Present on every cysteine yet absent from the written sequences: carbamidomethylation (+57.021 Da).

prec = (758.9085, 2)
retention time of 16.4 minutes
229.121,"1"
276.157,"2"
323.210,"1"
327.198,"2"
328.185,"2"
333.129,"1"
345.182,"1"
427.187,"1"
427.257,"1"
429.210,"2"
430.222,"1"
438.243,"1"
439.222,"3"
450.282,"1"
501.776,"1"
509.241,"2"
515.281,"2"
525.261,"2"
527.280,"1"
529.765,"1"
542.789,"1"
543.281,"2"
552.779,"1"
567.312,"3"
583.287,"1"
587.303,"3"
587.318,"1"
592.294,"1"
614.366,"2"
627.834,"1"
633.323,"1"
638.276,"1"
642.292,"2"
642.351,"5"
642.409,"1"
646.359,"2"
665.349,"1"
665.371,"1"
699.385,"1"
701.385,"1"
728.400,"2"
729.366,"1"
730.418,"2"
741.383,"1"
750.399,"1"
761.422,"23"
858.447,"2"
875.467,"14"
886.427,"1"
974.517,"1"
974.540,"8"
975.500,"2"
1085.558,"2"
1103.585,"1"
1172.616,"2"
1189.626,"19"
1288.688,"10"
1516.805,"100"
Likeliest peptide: DLVSQVNPPKYEK (firm)
Modified residues: none | Calculated monoisotopic mass: 1515.7933 Da | Mass error: +6.0 ppm | Intensity explained: 81% | Bond coverage: 9 of 12 | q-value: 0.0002 | Observed mass: 1515.802 Da
Peak assignments:
229.121  b2
276.157  y2
323.210  PPK internal
328.185  b3
429.210  SQVN internal
438.243  y7^2
439.222  y3
525.261  b5-H2O
542.789  y9-H2O^2
543.281  b5
567.312  y4
642.351  b6
646.359  y5-H2O
701.385  y12^2
750.399  parent-NH3^2
761.422  y6
858.447  y7-NH3
875.467  y7
974.540  y8
1085.558  y9-NH3
1172.616  y10-NH3
1189.626  y10
1288.688  y11
1516.805  parent

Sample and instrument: Peptides were produced with trypsin as the protease. MS/MS acquired on timsTOF Pro.